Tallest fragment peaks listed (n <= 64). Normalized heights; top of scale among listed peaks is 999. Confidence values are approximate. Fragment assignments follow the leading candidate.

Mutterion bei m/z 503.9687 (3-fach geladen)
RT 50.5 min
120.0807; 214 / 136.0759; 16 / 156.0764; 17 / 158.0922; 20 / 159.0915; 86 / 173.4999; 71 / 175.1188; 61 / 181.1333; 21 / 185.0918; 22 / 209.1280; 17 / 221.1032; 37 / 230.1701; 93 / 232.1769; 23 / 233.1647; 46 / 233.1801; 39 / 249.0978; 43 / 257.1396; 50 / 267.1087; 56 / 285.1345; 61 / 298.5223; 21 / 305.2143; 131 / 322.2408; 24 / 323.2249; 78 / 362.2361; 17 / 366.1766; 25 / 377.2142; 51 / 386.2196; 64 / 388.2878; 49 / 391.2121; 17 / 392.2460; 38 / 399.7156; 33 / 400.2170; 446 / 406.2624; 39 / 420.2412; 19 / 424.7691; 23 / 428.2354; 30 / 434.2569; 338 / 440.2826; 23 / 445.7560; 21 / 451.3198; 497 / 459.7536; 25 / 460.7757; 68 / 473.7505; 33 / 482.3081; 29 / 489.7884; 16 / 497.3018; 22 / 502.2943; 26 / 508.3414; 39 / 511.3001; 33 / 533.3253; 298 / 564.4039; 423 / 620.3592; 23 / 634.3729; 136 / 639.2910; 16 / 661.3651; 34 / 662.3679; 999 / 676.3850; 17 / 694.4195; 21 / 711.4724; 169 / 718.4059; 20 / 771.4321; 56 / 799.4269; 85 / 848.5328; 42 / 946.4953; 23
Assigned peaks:
y1 +K[TMTpro] 451.3198
y2 +L 564.4039
y3 +F 711.4724
y4 +H 848.5328
y4^2+ 424.7691
b1 +[TMTpro]-E 434.2569
b2 +V 533.3253
b3 +E 662.3679
b4 +H 799.4269
b4^2+ 400.2170
b5 +F 946.4953
b5^2+ 473.7505
b4-H2O^2+ 391.2121
a1 406.2624
a3 634.3729
a4 771.4321
int. EH-H2O 249.0978
int. HF-CO 257.1396
int. EH 267.1087
int. HF 285.1345
int. VEH 366.1766
immonium F 120.0807
whole tag 305.2143
Match: [TMTpro]-EVEHFLK[TMTpro]
Confidence in the match: secure
Other possibilities: n/a
Elemental formula: C58[13C]14H114N12[15N]4O18; Monoisotopic mass: 1508.8848 Da; Precursor mass error: -0.4 ppm; Intensity explained: 75%; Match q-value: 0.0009; Measured neutral mass: 1508.884 Da

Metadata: This sample is of Rattus norvegicus origin. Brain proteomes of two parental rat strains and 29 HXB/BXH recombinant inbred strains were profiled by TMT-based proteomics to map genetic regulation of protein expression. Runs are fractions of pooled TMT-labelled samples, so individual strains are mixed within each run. Sample details: material: whole brain. Peptides were produced with trypsin as the protease. The instrument was Orbitrap Fusion, and the fragmentation method was HCD.